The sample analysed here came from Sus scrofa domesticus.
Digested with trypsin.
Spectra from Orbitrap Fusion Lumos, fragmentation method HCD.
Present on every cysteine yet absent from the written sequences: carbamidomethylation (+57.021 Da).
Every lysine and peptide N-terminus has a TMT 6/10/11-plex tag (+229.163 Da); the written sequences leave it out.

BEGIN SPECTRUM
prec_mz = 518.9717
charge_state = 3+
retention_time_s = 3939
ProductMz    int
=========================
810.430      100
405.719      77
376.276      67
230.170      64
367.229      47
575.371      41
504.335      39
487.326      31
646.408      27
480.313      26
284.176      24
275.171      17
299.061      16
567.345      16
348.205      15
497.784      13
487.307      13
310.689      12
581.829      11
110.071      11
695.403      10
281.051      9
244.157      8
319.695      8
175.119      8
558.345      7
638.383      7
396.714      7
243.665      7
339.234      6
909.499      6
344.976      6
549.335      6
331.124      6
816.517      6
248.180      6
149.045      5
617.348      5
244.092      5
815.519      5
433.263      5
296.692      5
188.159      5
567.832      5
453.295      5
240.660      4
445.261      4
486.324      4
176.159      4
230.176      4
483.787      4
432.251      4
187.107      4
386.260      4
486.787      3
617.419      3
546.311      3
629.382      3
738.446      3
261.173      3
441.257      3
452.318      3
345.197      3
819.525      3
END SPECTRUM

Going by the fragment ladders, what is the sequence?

Neutral precursor mass: 1553.893 Da, from m/z 518.9717 at charge 3+.

y ladder from the C-terminus, baseline water + proton = 19.018:
y1 376.276: +357.258 = K(+229.16)
y2 504.335: +128.059 = Q
y3 575.371: +71.036 = A
y4 646.408: +71.037 = A
Taking the last y ion from MH+ leaves 908.49 = a gap, not read here

Series: b; read from: N-terminus; start: a proton (1.007):
b1 367.229: +366.222 = H with the terminal +229.16
b2 480.313: +113.084 = L/I
b3 567.345: +87.032 = S
b4 638.383: +71.038 = A
b5 695.403: +57.020 = G
b6 810.430: +115.027 = D
b7 909.499: +99.069 = V

Calculated mass 1553.893 Da; matched peptide HLSAGDVAAQK. The mass differences alone cannot distinguish L from I.

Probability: 99%
Peaks accounted for:
110.071,imm. H
230.170,cleaved tag
240.660,b2 2+
244.092,int. AGD
244.157,y2-NH3 2+
275.171,b3-H2O 2+
284.176,b3 2+
310.689,b4-H2O 2+
319.695,b4 2+
331.124,int. SAGD
339.234,a1
348.205,b5 2+
367.229,b1
376.276,y1
396.714,b6-H2O 2+
405.719,b6 2+
452.318,a2
480.313,b2
486.324,y2-H2O
487.307,y2-NH3
504.335,y2
549.335,b3-H2O
558.345,y3-NH3
567.345,b3
575.371,y3
629.382,y4-NH3
638.383,b4
646.408,y4
695.403,b5
810.430,b6
909.499,b7